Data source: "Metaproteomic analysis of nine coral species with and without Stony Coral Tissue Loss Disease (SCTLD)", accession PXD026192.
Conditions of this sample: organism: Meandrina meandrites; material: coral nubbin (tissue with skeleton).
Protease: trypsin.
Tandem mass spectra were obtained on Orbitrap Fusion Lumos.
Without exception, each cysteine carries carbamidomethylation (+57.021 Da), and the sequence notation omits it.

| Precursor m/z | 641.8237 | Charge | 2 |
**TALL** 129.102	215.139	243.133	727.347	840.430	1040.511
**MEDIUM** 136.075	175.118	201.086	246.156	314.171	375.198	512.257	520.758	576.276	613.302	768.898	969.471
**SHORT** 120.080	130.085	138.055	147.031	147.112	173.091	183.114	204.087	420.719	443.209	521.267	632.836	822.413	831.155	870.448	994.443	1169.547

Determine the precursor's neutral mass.
Using (m/z − 1.00728) × 2, the mass is 1281.633 Da.

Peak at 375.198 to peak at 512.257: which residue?
Gap 137.059: histidine (H), residue mass 137.059.

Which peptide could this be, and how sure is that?
LEAELNTHEAR
Probability: 0.99

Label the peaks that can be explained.
175.12 -> y1, 246.16 -> y2, 375.20 -> y3, 512.26 -> y4, 613.30 -> y5, 727.35 -> y6, 840.43 -> y7, 420.72 -> y7++, 969.47 -> y8, 1040.51 -> y9, 520.76 -> y9++, 1169.55 -> y10, 243.13 -> b2, 314.17 -> b3, 443.21 -> b4, 822.41 -> y7-H2O, 576.28 -> y10-H2O++, 215.14 -> a2, 173.09 -> internal EA-CO, 201.09 -> internal EA